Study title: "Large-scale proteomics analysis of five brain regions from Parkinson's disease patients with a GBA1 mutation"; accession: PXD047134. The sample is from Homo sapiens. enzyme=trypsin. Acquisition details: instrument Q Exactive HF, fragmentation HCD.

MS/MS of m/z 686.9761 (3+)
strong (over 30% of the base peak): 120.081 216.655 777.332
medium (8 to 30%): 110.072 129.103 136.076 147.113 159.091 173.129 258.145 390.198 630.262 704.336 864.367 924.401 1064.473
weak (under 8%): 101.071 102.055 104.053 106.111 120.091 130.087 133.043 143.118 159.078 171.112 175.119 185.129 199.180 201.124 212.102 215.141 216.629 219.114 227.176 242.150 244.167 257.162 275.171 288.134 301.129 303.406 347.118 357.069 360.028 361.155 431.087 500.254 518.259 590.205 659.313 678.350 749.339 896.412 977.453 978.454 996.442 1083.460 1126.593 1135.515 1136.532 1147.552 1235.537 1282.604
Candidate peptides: {"HYGQSGFFASLC(+57.02)WQDQK": 0.99}
Mods: carbamidomethylation on C12; Molecular formula: C93H127N25O27S; Calculated monoisotopic mass: 2057.9054 Da; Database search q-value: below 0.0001; Source protein: Auxilin (DNAJC6, O75061); Taxon: Homo sapiens; Residues the ladder does not order: H1-Y2, G3-G6
Assignments: 101.071 (imm. Q); 110.072 (imm. H); 120.081 (imm. F); 129.103 (y1-H2O); 130.087 (y1-NH3); 133.043 (imm. C(cam)); 136.076 (imm. Y); 147.113 (y1); 159.078 (AS internal); 159.091 (imm. W); 173.129 (SL-CO internal); 201.124 (SL internal); 219.114 (FA internal); 257.162 (y2-H2O); 258.145 (y2-NH3); 275.171 (y2); 301.129 (b2); 347.118 (C(+57.02)W internal); 361.155 (SLC(+57.02) internal); 390.198 (y3); 518.259 (y4); 590.205 (C(+57.02)WQD internal); 630.262 (b6); 704.336 (y5); 749.339 (a7); 777.332 (b7); 864.367 (y6); 924.401 (b8); 977.453 (y7); 978.454 (y7 13C); 1064.473 (y8); 1135.515 (y9)